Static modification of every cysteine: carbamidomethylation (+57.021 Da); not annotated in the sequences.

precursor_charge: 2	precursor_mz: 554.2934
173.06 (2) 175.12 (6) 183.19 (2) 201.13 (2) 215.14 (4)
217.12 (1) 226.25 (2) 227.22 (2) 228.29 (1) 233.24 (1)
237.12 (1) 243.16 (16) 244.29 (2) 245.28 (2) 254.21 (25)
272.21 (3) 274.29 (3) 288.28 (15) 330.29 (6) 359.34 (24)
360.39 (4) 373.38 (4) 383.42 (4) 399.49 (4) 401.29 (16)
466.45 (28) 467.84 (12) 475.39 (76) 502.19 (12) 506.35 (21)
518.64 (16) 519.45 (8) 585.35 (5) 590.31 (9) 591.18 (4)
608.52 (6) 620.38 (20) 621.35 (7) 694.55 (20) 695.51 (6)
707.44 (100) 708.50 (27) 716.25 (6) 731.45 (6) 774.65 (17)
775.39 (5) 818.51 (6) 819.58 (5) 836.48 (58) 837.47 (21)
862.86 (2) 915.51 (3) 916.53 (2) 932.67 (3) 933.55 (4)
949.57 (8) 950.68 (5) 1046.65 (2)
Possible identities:
- SPSFSKTTPR (55%)
Assigned peaks: 707.44 is a7, 836.48 is y7, 254.21 is b3-18 or y2-18, 837.47 is y7+i, 506.35 is b5, 401.29 is b4-18, 175.12 is y1, 585.35 is y5-17, 373.38 is y3, 933.55 is b9, 915.51 is b9-18

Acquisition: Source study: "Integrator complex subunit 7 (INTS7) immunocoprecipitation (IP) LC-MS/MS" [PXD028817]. Derived from Mus musculus. Recorded for this sample: strain: C57BL/6; material: bone marrow mesenchymal stem cells; treatment: anti-INTS7 immunoprecipitation; medium: mouse BM-MSC complete medium; extract: anti-INTS7 immunoprecipitate, in-gel digest. Proteolytic enzyme: trypsin. Acquisition instrument: LTQ Orbitrap Velos. Low-resolution MS/MS; allow 0.5 m/z on fragment masses.